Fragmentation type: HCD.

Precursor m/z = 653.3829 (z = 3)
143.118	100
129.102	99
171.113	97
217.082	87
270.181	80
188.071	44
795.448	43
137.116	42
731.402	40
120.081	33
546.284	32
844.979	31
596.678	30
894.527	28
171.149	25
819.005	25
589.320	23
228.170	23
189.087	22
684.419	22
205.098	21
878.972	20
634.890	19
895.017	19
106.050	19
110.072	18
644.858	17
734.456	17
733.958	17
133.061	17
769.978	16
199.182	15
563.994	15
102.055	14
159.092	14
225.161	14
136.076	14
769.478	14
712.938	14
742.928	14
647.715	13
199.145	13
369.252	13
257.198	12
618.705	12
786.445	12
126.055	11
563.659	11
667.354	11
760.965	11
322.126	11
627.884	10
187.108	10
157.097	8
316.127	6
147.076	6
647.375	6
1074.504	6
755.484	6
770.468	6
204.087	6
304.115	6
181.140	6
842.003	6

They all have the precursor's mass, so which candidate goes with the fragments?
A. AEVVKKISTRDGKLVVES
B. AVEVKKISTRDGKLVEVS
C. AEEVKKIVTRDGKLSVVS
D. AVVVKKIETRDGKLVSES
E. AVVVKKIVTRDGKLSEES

Answer: D, AVVVKKIETRDGKLVSES. The counts of b and y ions that match are 1 for A, 3 for B, 1 for C, 14 for D and 9 for E.

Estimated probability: 99%
Fragment ions: 106.050 = y1 | 322.126 = y3 | 546.284 = y10^2+ | 667.354 = y12^2+ | 731.402 = y13^2+ | 795.448 = y14^2+ | 844.979 = y15^2+ | 563.659 = y15^3+ | 894.527 = y16^2+ | 596.678 = y16^3+ | 171.113 = b2 | 270.181 = b3 | 369.252 = b4 | 712.938 = b13^2+ | 769.478 = b14^2+ | 819.005 = b15^2+ | 217.082 = y2-H2O | 304.115 = y3-H2O | 786.445 = y14-H2O^2+ | 760.965 = b14-NH3^2+ | 143.118 = a2 | 647.375 = p-H2O^3+ | 647.715 = p-NH3^3+ | 171.149 = VV-CO internal | 187.108 = VS internal | 199.145 = VV internal | 228.170 = VK internal | 257.198 = KK internal | 102.055 = imm E | 563.994 = y15^3+ isotope | 769.978 = b14^2+ isotope